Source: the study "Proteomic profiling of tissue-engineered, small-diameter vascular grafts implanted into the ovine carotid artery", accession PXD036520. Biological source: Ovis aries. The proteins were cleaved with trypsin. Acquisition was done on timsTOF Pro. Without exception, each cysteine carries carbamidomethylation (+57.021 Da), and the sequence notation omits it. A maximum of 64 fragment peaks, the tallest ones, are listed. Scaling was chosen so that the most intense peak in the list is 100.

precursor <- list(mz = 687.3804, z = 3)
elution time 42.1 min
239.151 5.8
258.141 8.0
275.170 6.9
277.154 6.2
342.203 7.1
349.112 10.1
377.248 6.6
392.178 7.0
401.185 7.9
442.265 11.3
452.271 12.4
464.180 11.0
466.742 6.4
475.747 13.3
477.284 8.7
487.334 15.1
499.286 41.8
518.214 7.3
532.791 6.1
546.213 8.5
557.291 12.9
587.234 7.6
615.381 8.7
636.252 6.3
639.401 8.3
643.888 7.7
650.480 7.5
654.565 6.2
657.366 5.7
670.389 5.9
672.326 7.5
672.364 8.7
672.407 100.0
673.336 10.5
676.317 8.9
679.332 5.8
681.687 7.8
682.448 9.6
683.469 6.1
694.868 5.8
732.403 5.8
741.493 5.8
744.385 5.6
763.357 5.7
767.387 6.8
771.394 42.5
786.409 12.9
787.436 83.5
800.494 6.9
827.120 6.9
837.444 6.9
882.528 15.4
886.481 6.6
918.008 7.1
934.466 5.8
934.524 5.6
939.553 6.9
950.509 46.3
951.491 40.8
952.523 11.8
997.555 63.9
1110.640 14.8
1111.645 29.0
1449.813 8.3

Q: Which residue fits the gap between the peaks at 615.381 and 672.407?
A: The step is 57.026; glycine (G) has residue mass 57.021 and matches it.

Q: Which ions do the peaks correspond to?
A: 275.170 -> y2; 615.381 -> y5; 672.407 -> y6; 787.436 -> y7; 950.509 -> y8; 475.747 -> y8^2; 682.448 -> b6; 377.248 -> b7^2; 882.528 -> b8; 997.555 -> b9; 499.286 -> b9^2; 1110.640 -> b10; 694.868 -> b12^2; 258.141 -> y2-17; 466.742 -> y8-18^2; 277.154 -> int. LY; 392.178 -> int. DLY; 464.180 -> int. YDGQ

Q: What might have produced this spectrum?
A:
  IIVKDLAEDLYDGQVLQK	99%

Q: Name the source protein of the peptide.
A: Calponin-homology (CH) domain-containing protein (JEQ12_006069, A0A835ZRA3), residues 154 to 171; it is shared, with other genes numbering 1.